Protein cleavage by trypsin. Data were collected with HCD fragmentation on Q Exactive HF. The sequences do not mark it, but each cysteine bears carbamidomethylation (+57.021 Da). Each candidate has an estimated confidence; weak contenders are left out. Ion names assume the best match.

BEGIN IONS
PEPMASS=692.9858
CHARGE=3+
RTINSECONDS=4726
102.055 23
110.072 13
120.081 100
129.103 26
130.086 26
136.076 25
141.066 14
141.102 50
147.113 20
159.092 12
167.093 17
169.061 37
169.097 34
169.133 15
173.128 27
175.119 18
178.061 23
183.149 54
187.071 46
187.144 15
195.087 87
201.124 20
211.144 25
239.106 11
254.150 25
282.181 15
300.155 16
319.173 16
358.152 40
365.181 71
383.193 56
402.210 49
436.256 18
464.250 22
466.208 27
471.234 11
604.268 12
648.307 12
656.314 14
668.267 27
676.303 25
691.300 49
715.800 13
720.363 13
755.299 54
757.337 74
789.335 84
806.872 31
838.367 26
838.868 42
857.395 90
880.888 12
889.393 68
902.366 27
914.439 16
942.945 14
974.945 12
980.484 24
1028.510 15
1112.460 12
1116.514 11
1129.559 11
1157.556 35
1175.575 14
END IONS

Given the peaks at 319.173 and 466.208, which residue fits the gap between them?
A gap of 147.035 fits methionine (M) with oxidation, residue mass 147.035.

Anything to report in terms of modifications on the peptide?
Yes, the peptide is modified: oxidation on M15.

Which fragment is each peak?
{"a1+": 102.06, "immonium F": 120.08, "b2-H2O+": 169.06, "y1+": 175.12, "b2+": 187.07, "b3+": 300.16, "y3+": 319.17, "b4-H2O+": 383.19, "y4-CH4SO+": 402.21, "y4+": 466.21, "y6-CH4SO+": 604.27, "y6+": 668.27, "y7-CH4SO+": 691.30, "y12++": 715.80, "y7+": 755.30, "y13-CH4SO++": 757.34, "y13++": 789.34, "y14-CH4SO++": 806.87, "y8-CH4SO+": 838.37, "y14++": 838.87, "y15-CH4SO++": 857.40, "y15-NH3++": 880.89, "y15++": 889.39, "y8+": 902.37, "b9-H2O+": 1028.51, "b10-H2O+": 1157.56, "b10+": 1175.58}

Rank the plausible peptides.
#1 EGLTVFRDQEFSSDM[Oxidation]GSR [0.90]

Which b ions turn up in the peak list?
b2, b3 and b10.

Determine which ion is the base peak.
m/z 120.081, ion immonium F, the immonium ion of phenylalanine.

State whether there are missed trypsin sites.
1: after R7.

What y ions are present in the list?
y1, y3, y4, y6, y7, y8, y12, y13, y14 and y15.